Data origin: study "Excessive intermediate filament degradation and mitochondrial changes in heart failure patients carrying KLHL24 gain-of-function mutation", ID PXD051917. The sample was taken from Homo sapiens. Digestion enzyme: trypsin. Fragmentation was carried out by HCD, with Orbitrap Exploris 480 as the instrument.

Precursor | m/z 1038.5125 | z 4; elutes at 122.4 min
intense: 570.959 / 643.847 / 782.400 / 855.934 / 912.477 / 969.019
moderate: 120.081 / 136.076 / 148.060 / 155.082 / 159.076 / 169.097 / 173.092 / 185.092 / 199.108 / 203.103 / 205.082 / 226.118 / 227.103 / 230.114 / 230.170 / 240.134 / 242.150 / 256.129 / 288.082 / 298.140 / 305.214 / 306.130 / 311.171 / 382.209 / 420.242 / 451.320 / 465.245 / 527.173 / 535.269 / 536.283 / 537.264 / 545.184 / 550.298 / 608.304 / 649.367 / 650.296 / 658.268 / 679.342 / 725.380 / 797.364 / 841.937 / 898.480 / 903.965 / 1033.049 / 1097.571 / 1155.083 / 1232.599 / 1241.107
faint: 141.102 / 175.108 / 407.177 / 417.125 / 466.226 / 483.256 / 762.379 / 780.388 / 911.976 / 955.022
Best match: [TMTpro]-DDDFGK[TMTpro]YNFLLQEDGDLAGATPEAPAAAATATTGE - 99%
Cleavages seen: 18 of 34; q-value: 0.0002; From protein: Zinc finger CCCH domain-containing protein 7B (ZC3H7B, Q9UGR2); Position in protein: 943-977; Protein's organism: Homo sapiens; Observed mass: 4150.021 Da; Order taken from the database: G5-K6, G15-D16, L17-A31
Interpreted peaks: 148.060 = y1 +E; 205.082 = y2 +G; 306.130 = y3 +T; 407.177 = y4 +T; 420.242 = b1 +[TMTpro]-D; 535.269 = b2 +D; 650.296 = b3 +D; 797.364 = b4 +F; 643.847 = b6++ +GK[TMTpro]; 725.380 = b7++ +Y; 782.400 = b8++ +N; 855.934 = b9++ +F; 912.477 = b10++ +L; 969.019 = b11++ +L; 1033.049 = b12++ +Q; 1097.571 = b13++ +E; 1155.083 = b14++ +D; 1241.107 = b16++ +GD; 903.965 = b10-NH3++; 1232.599 = b16-NH3++; 141.102 = int. AP-CO; 155.082 = int. AT-H2O; 159.076 = int. TG; 169.097 = int. AP; 173.092 = int. AT; 175.108 = int. TT-CO; 185.092 = int. TT-H2O; 199.108 = int. TP; 203.103 = int. TT; 227.103 = int. PE; 230.114 = int. GAT; 240.134 = int. APA; 242.150 = int. LQ; 288.082 = int. DGD; 298.140 = int. PEA; 311.171 = int. APAA; 382.209 = int. PAAAA; 417.125 = int. EDGD; 466.226 = int. PEAPA; 483.256 = int. PAAAAT; 537.264 = int. PEAPAA; 120.081 = immonium F; 136.076 = immonium Y; 305.214 = intact tag